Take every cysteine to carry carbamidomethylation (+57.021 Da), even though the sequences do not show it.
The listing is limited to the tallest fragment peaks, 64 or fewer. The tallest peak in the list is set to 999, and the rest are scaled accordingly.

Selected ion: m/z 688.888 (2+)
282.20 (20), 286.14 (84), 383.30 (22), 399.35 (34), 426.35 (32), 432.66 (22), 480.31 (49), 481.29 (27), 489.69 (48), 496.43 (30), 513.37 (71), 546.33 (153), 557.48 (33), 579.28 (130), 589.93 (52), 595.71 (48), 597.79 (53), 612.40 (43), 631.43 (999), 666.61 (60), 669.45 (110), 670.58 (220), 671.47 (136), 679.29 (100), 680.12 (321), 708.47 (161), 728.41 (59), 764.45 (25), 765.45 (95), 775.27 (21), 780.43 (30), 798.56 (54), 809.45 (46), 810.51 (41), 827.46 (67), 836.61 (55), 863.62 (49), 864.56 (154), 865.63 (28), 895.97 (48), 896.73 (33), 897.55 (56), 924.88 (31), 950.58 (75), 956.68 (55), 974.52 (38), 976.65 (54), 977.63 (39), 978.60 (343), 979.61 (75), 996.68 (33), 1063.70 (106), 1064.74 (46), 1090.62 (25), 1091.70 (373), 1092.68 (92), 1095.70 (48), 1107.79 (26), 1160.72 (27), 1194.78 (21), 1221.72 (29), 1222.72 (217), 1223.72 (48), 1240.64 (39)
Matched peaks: 286.14 is y2 +MK[Label:13C(6)15N(2)] | 399.35 is y3 +I | 513.37 is y4 +N | 612.40 is y5 +V | 669.45 is y6 +G | 798.56 is y7 +E | 897.55 is y8 +V | 996.68 is y9 +V | 1095.70 is y10 +V | 631.43 is y11++ +R[Label:13C(6)15N(4)] | 282.20 is b2 +DR[Label:13C(6)15N(4)] | 480.31 is b4 +VV | 579.28 is b5 +V | 708.47 is b6 +E | 765.45 is b7 +G | 864.56 is b8 +V | 978.60 is b9 +N | 1091.70 is b10 +I | 546.33 is b10++ | 1222.72 is b11 +M | 496.43 is y4-NH3 | 780.43 is y7-H2O | 950.58 is a9 | 1063.70 is a10 | 680.12 is parent-H2O++ | 865.63 is b8 isotope | 1092.68 is b10 isotope | 1223.72 is b11 isotope
Proposed sequence: DR[Label:13C(6)15N(4)]VVVEGVNIMK[Label:13C(6)15N(2)]
Confidence: high, 99%
Runners-up: nothing close
PTMs: a heavy SILAC label on R2 and a heavy SILAC label on K12 | Formula: C46[13C]12H103N11[15N]6O18S | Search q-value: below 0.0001 | Protein match: Large ribosomal subunit protein uL24 (rplX, A6QJ81) | Location: 31-42 | Protein's organism: Staphylococcus aureus | Measured neutral mass: 1375.761 Da | Stretches of unproven order: none

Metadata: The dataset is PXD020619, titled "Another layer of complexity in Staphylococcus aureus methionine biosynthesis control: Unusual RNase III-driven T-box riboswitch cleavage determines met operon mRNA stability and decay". The sample originates from Staphylococcus aureus subsp. aureus str. Newman. Experimental condition: strain: Newman; material: cells; medium: chemically defined medium without methionine; treatment: methionine addition after methionine deprivation; dose: 10 mM methionine. Proteins were subjected to digestion with trypsin. Fragment masses are of low resolution, good to about 0.5 m/z.